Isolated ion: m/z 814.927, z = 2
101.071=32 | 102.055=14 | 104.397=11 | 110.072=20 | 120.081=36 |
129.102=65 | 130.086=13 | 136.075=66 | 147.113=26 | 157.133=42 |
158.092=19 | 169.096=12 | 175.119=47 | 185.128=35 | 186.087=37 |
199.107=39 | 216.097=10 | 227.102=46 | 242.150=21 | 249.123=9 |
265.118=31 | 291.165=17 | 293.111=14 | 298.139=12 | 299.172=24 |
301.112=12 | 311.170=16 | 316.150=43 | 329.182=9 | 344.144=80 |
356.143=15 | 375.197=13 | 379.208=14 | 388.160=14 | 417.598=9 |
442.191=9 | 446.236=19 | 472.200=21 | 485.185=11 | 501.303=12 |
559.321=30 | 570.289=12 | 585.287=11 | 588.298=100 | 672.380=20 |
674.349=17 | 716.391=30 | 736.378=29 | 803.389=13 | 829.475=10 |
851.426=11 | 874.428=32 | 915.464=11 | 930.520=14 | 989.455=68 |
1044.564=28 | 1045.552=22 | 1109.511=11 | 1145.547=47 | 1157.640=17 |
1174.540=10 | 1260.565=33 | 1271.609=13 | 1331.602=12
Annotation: 101.071 [imm(Q)] | 102.055 [imm(E)] | 129.102 [y1-H2O] | 130.086 [y1-NH3] | 147.113 [y1] | 291.165 [y3] | 298.139 [int. PAE] | 311.170 [int. LNT-H2O] | 316.150 [a3] | 329.182 [int. LNT] | 344.144 [b3] | 442.191 [int. PAEGS] | 472.200 [b4] | 570.289 [y6-H2O] | 585.287 [b5] | 588.298 [y6] | 716.391 [y7] | 829.475 [y8] | 930.520 [y9] | 1044.564 [y10] | 1157.640 [y11]
Rank 1: (fo)-SDIQLNTLKPAEGSK, probability 80% / something else, probability 20%

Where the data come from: Taxon: Bordetella bronchiseptica. Digestion of the proteins employed trypsin. Run on Q Exactive.